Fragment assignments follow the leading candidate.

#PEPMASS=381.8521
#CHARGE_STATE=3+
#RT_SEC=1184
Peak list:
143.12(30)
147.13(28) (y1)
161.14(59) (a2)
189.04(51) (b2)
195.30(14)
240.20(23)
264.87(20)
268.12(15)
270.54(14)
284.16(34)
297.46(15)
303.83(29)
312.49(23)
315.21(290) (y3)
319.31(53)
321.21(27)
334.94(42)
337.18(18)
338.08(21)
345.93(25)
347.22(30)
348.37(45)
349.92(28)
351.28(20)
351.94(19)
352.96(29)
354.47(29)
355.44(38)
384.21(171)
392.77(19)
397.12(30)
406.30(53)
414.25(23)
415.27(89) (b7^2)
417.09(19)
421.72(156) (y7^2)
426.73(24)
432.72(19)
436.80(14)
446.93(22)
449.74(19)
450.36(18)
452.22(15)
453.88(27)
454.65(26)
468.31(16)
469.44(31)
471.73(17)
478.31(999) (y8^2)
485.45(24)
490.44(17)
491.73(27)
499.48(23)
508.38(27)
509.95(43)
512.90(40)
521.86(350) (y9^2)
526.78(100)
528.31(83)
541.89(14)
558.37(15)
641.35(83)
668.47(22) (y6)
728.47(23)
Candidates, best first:
#1 TSLC[+71.0371]THDPAK (prob. 90%)
PTMs: propionamide on C4 | Monoisotopic mass: 1142.5390 Da | Precursor error: -4.0 ppm | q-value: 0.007 | Order not fixed by the main ion series: T5-D7, P8-A9

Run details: Species listed for the study: Mus musculus and Rattus norvegicus. Sample conditions: material: brain membrane fraction; treatment: affinity purification with anti-NRX3; method: Orbitrap Elite, CID top10. Cleavage enzyme: trypsin. Fragmentation mode: CID. Low-resolution MS/MS; allow 0.5 m/z on fragment masses.